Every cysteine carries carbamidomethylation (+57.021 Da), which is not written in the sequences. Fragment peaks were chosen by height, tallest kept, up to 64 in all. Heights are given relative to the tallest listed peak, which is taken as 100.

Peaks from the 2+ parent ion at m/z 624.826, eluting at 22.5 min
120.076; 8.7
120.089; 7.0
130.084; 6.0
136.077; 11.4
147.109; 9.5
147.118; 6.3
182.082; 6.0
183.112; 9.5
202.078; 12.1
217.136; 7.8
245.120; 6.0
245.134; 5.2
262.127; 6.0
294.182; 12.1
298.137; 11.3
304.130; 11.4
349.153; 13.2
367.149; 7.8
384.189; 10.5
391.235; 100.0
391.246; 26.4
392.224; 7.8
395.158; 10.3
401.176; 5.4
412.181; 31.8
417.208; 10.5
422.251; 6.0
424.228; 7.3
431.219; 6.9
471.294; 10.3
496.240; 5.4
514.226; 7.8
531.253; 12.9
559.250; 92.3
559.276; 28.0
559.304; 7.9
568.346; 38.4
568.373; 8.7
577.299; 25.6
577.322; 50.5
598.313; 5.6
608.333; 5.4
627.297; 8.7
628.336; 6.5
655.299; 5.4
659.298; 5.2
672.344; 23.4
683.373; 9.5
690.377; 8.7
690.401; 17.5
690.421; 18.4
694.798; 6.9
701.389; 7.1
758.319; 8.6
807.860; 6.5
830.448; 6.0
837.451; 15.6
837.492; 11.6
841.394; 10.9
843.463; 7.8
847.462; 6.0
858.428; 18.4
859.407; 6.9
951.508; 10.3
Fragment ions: y2 +FK 294.18 | y3 +P 391.24 | y4 +W 577.32 | y5 +L 690.40 | y6 +F 837.45 | y7 +N 951.51 | b3 +[Gln->pyro-Glu]-QVS 298.14 | b4 +N 412.18 | b5 +F 559.25 | b6 +L 672.34 | b7 +W 858.43 | y1-NH3 130.08 | y4-H2O 559.30 | b4-NH3 395.16 | b6-NH3 655.30 | b7-NH3 841.39 | a2 183.11 | a4 384.19 | internal SNF 349.15
Candidates:
#1 [Gln->pyro-Glu]-QVSNFLWPFK (99%)
Chemical formula: C63H85N13O14
Calculated monoisotopic mass: 1247.6339 Da
Bond coverage: 6 of 9
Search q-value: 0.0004
Protein's organism: Strongyloides stercoralis
Observed mass: 1247.637 Da

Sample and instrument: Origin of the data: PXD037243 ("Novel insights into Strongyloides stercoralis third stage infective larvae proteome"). organism=Strongyloides stercoralis. The sample: material: infective third-stage larvae (iL3); time: 3 days agar plate culture; extract: RapiGest SF in TEAB lysate, tryptic digest. The protein sample was treated with trypsin for digestion. Which instrument? TripleTOF 5600.